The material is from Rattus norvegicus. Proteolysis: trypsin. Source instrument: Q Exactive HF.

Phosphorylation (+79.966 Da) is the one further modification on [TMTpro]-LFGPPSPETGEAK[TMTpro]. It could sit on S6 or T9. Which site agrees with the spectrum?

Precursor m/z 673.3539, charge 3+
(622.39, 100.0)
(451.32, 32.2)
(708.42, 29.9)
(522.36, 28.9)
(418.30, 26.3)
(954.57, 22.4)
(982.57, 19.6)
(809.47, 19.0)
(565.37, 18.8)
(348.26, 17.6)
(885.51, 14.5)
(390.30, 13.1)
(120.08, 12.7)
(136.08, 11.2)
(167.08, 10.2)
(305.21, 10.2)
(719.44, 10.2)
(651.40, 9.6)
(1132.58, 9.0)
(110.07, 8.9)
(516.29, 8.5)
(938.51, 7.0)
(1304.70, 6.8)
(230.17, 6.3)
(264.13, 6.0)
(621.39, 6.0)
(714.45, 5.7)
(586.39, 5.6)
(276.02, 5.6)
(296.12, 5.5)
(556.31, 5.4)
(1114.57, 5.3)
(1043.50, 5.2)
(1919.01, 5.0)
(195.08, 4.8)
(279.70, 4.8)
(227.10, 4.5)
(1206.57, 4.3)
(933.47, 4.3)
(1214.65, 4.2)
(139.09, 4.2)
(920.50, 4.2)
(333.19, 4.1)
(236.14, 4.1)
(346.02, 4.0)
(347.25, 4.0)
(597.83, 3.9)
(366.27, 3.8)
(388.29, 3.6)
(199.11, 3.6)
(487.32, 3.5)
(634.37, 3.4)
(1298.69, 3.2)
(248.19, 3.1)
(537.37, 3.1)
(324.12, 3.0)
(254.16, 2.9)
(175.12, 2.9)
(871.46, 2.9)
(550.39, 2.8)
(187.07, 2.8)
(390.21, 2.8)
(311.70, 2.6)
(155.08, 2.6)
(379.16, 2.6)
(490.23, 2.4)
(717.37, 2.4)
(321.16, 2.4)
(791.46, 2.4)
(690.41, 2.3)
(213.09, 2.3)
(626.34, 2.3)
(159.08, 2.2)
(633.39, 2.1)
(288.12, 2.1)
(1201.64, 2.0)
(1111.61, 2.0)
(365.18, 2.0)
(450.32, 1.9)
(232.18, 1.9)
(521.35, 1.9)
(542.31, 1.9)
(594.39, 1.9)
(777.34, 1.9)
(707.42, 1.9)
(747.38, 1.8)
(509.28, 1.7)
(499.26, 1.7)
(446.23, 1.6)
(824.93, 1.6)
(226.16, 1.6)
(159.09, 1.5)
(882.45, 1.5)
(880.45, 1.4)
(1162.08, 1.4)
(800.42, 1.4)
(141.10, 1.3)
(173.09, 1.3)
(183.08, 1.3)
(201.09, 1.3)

Localization to S6 is in line with y5 at 809.47 and y6 at 938.51; localization to T9 is not. The site is S6, and the peptide is written [TMTpro]-LFGPPS[Phospho]PETGEAK[TMTpro].

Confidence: confident
Explained peaks:
ion	m/z
y1	451.32
y1(2+)	226.16
y2	522.36
y3	651.40
y4	708.42
y5	809.47
y6	938.51
b1	418.30
b2	565.37
b3	622.39
b4	719.44
y3-H2O	633.39
y3-NH3	634.37
y4-H2O	690.41
y5-H2O	791.46
y6-H2O	920.50
y7-H2O(2+)	509.28
y9-H3PO4	1201.64
y10-H3PO4	1298.69
b6-H3PO4	885.51
b7-H3PO4	982.57
b8-H3PO4	1111.61
a1	390.30
a2	537.37
a3	594.39
GP internal	155.08
TG internal	159.08
EA-CO internal	173.09
EA-H2O internal	183.08
GE internal	187.07
PE-CO internal	199.11
EA internal	201.09
PE internal	227.10
ETG internal	288.12
immonium F	120.08
tag ion	305.21